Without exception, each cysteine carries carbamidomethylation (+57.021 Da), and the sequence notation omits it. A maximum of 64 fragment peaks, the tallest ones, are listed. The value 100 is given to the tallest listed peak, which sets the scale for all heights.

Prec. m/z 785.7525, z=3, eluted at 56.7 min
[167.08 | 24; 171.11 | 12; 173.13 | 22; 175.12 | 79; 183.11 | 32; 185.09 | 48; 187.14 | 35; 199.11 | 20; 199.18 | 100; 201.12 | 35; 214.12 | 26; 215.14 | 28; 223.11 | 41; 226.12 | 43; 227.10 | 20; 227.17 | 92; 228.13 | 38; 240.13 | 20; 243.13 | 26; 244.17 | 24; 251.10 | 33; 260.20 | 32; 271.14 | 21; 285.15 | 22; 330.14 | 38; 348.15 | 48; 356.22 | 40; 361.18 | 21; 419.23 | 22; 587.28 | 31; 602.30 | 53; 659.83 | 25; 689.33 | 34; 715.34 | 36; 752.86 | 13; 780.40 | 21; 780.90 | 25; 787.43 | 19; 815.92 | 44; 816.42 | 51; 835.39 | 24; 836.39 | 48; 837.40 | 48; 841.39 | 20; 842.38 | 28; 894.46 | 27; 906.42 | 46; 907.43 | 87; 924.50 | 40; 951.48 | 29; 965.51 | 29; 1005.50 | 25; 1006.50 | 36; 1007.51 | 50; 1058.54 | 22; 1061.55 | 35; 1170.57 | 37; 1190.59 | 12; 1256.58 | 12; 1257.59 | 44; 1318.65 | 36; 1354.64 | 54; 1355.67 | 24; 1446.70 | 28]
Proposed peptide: LLEVNGVALQGAEHHEAVEALR (0.99)
Modifications: none
Monoisotopic mass: 2354.2343 Da
Matched intensity: 31%
Cleavages seen: 10 of 21
Protein match: Protein scribble homolog (SCRIB, Q14160)
Residues: 780-801
Identified fragments:
a2	199.18
b2	227.17
y1	175.12
y15^2+ isotope	816.42
y15^2+	815.92
b3	356.22
internal GVA	228.13
y12	1318.65
y13-17^2+	715.34
y9	1061.55
y13	1446.70
y12^2+	659.83
y14^2+ isotope	780.90
internal VNG	271.14
y14^2+	780.40
y7	787.43
y10	1190.59

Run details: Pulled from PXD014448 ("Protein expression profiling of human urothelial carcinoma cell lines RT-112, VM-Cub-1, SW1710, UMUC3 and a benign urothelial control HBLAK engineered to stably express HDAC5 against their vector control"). Sample source (organism): Homo sapiens. Sample details: strain: SW1710; material: cultured cells; genotype: HDAC5 overexpression (lentiviral); health: urothelial carcinoma; medium: DMEM GlutaMAX with 10% fetal calf serum. Digestion of the proteins employed trypsin. The instrument in this experiment was Q Exactive; ions were fragmented by HCD.